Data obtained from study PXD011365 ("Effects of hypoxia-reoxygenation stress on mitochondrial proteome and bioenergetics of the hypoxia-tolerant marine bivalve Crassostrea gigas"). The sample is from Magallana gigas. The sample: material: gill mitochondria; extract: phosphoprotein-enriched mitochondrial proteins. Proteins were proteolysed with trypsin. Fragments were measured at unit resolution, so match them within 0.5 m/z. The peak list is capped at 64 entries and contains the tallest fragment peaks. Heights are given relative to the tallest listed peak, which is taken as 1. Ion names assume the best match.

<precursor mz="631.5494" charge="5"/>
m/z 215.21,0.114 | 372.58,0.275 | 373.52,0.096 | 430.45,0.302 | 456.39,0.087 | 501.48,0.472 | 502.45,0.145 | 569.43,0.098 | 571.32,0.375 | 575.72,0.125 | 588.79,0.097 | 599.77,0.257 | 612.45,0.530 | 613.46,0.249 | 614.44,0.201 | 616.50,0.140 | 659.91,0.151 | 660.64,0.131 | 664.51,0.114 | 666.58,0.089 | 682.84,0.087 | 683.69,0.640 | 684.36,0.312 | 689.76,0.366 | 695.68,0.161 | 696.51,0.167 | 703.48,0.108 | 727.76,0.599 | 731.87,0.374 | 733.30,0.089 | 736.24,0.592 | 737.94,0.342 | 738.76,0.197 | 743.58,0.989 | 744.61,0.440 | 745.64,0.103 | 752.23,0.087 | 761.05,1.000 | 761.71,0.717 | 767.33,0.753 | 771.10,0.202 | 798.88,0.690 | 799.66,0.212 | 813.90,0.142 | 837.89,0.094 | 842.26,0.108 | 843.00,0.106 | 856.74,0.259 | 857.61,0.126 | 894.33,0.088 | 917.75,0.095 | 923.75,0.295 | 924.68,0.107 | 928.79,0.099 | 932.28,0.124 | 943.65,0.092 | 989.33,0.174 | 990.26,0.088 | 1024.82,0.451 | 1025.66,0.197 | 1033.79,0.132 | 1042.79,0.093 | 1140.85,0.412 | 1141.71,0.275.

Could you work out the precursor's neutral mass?
3152.711 Da, which is the difference m/z − 1.00728 multiplied by 5.

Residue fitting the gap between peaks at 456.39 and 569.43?
The step is 113.04; leucine or isoleucine (L/I) has residue mass 113.08 and matches it.

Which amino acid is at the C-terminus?
K, that is, lysine.

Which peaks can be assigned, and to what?
430.45 = y4, 501.48 = y5, 743.58 = y7, 372.58 = y7²⁺, 856.74 = y8, 943.65 = y9, 215.21 = b2, 456.39 = b4, 569.43 = b5, 1033.79 = b9, 695.68 = b12²⁺, 923.75 = b16²⁺, 989.33 = b17²⁺, 1024.82 = b18²⁺, 683.69 = b18³⁺, 737.94 = b19³⁺, 1140.85 = b20-H2O²⁺, 502.45 = y5+i, 744.61 = y7+i, 857.61 = y8+i

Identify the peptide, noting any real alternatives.
DVLQITPHEIKDTLIEMAYSLIEAGLIK
Confidence in the match: very strong

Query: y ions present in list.
y4, y5, y7, y8 and y9.

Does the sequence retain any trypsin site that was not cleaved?
Missed cleavages: 1; C-terminal to K11.

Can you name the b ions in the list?
b2, b4, b5, b9, b12, b16, b17, b18 and b19.

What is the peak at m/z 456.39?
Peak m/z 456.39 -> b4: the first 4 residues (DVLQ), charge 1+.